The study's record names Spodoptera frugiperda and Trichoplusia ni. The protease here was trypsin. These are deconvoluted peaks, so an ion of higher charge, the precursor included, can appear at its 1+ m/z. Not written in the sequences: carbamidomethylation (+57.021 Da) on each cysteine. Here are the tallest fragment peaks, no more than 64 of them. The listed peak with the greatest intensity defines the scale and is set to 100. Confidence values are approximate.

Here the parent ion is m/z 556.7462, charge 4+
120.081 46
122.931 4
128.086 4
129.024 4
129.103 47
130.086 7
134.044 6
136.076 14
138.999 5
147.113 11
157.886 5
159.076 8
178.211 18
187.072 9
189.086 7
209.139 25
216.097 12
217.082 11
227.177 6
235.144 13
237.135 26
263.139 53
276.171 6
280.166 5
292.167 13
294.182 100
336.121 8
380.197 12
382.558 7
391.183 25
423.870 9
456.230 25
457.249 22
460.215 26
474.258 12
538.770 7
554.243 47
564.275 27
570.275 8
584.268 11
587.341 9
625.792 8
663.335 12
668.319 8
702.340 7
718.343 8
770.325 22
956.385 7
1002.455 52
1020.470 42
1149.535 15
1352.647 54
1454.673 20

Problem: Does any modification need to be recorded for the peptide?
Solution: No, none.

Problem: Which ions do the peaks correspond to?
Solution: 134.044: y1 +D, 391.183: y3 +KE, 554.243: y4 +Y, 770.325: y6 +SE, 956.385: y8 +GE, 237.135: b2 +HV, 380.197: b7(2+), 460.215: b8(2+) +C, 1020.470: b9 +T, 584.268: b10(2+) +F, 1454.673: b13 +TGE, 1002.455: b9-H2O, 1149.535: b10-H2O, 625.792: b11-H2O(2+), 209.139: a2, 159.076: TG internal, 187.072: GE internal, 189.086: ES-CO internal, 217.082: ES internal, 292.167: YK internal, 120.081: immonium F, 136.076: immonium Y

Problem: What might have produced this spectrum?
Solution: {"HVIQHSGCTFTGESEYKED": "firm"}

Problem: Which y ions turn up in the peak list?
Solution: y1, y3, y4, y6 and y8.

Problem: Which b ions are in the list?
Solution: b2, b7, b8, b9, b10 and b13.

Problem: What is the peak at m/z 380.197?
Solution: The peak at m/z 380.197 is b7(2+): the first 7 residues (HVIQHSG), charge 2+.

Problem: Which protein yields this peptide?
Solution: Adenosine kinase (LOC113503681, A0A7E5WMF2, Trichoplusia ni), residues 355 to 373.